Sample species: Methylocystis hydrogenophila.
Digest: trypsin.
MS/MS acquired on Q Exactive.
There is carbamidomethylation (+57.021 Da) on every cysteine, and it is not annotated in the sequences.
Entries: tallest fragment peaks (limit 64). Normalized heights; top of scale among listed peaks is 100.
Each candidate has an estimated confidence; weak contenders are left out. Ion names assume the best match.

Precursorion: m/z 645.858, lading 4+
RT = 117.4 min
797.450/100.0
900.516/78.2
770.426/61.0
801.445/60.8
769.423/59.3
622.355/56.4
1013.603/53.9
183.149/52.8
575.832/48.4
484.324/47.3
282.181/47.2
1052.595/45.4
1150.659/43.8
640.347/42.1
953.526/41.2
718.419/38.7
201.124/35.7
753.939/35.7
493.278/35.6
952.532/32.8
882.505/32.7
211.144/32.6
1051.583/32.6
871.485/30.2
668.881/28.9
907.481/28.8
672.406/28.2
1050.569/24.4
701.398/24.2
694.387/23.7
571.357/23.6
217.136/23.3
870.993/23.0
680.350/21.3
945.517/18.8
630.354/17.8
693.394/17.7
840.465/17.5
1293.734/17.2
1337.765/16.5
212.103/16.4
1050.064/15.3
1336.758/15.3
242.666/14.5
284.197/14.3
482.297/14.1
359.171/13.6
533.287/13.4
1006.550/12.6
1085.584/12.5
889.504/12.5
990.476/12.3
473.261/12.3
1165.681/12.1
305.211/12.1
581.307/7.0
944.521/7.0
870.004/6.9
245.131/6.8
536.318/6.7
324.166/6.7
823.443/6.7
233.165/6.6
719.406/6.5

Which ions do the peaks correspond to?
[(484.324, "y4"), (242.666, "y4++"), (571.357, "y5"), (672.406, "y6"), (801.445, "y7"), (900.516, "y8"), (1013.603, "y9"), (1150.659, "y10"), (575.832, "y10++"), (1336.758, "y12"), (668.881, "y12++"), (718.419, "y13++"), (753.939, "y14++"), (797.450, "y15++"), (870.993, "y16++"), (944.521, "y17++"), (1050.064, "y19++"), (1085.584, "y20++"), (201.124, "b2"), (482.297, "b5"), (693.394, "b7"), (840.465, "b8"), (882.505, "y8-H2O"), (823.443, "b8-NH3"), (183.149, "internal PI-CO"), (211.144, "internal PI"), (212.103, "internal PN"), (282.181, "internal PIA"), (324.166, "internal SVH"), (359.171, "internal PNF"), (493.278, "internal PIAPN"), (640.347, "internal PIAPNF"), (1050.569, "y19++ M+1"), (1337.765, "y12 M+1")]

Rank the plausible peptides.
VTPIAPNFFSAVSVHLVETSPVLR (confident)

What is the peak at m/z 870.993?
m/z 870.993: y16++, the last 16 residues (FSAVSVHLVETSPVLR), charge 2+.

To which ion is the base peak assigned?
Ion y15++ is the peak at m/z 797.450: the last 15 residues (SAVSVHLVETSPVLR), charge 2+.

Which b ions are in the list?
b2, b5, b7 and b8.

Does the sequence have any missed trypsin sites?
None.